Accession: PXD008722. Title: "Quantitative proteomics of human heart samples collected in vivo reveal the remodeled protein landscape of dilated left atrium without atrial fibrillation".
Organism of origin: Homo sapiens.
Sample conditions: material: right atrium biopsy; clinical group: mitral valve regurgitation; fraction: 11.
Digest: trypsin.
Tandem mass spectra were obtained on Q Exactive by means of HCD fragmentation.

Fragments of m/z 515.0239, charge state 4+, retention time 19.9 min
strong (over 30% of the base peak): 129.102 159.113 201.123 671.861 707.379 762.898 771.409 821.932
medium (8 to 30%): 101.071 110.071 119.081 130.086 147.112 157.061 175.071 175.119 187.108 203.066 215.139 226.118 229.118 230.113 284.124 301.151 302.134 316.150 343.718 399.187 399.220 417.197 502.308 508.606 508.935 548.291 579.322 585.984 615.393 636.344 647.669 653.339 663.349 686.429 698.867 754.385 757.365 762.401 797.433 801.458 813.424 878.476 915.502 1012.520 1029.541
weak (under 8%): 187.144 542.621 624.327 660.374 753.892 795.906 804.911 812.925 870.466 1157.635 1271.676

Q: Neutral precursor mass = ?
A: 2056.066 Da; that is (m/z − 1.00728) times 4.

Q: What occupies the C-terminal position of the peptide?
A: Lysine, K.

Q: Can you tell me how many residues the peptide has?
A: A total of 19 residues.

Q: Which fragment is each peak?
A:
mz,ion
147.11,y1+
502.31,y4+
615.39,y5+
686.43,y6+
343.72,y6++
801.46,y7+
915.50,y8+
1029.54,y9+
1157.64,y10+
579.32,y10++
1271.68,y11+
636.34,y11++
671.86,y12++
707.38,y13++
771.41,y14++
821.93,y15++
548.29,y15+++
878.48,y16++
585.98,y16+++
624.33,y17+++
653.34,y18+++
187.11,b2+
302.13,b3+
129.10,y1-H2O+
130.09,y1-NH3+
201.12,y2-NH3+
1012.52,y9-NH3+
663.35,y12-NH3++
698.87,y13-NH3++
762.40,y14-H2O++
762.90,y14-NH3++
812.93,y15-H2O++
813.42,y15-NH3++
284.12,b3-H2O+
159.11,a2+
175.07,internal SD-CO
187.14,internal LT-CO
203.07,internal SD
215.14,internal LT
229.12,internal DL
230.11,internal TQ
301.15,internal TQA
316.15,internal SDL
417.20,internal SDLT
101.07,imm(Q)

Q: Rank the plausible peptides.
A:
#1 VSDLTQAANKNNDALRQAK (confidence 99%)

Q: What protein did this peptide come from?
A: Desmin (DES, P17661), residues 300 to 318.

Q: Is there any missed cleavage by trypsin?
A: 2, located after K10 and R16.